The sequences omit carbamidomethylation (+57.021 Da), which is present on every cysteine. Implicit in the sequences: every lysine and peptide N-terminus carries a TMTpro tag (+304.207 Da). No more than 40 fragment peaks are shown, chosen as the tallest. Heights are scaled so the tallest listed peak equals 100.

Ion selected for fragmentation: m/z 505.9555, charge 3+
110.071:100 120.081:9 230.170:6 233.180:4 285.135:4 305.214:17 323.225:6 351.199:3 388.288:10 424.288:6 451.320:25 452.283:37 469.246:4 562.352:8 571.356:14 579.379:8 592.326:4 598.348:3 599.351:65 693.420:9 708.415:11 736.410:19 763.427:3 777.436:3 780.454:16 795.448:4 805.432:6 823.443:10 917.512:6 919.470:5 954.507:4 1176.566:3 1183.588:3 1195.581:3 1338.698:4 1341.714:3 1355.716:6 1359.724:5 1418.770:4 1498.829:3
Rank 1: FFHSNQK
Estimated confidence: secure, 99%
Alternatives: n/a
PTMs: only the fixed ones
Molecular formula: C58[13C]14H108N14[15N]4O17
Theoretical neutral mass: 1514.8491 Da
Error: -2.9 ppm
Share of listed intensity explained: 83%
Backbone bonds with an ion: 6 of 6
From protein: N-alpha-acetyltransferase 25, NatB auxiliary subunit (Naa25, Q6QI44)
Residues: 569-575
Order not fixed by the main ion series: none
What each peak is:
110.071	Imm-H
599.351	b2
452.283	b1
451.320	y1
736.410	b3
305.214	intact tag
780.454	y4
571.356	a2
708.415	a3
823.443	b4
693.420	y3
120.081	Imm-F
579.379	y2
562.352	y2-NH3
424.288	a1
917.512	y5
805.432	b4-H2O
919.470	b5-H2O
795.448	a4
469.246	b5 2+
285.135	int. FH
763.427	y4-NH3

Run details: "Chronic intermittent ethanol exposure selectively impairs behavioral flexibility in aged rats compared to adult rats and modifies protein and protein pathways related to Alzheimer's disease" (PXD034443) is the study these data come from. The biological source of the sample is Rattus norvegicus. Recorded for this sample: material: hippocampus; time: aged (70 weeks old at start); tmt mix: ethanol gavage and water gavage rats; fraction: 19. The digesting enzyme was trypsin. Data acquired on Q Exactive HF.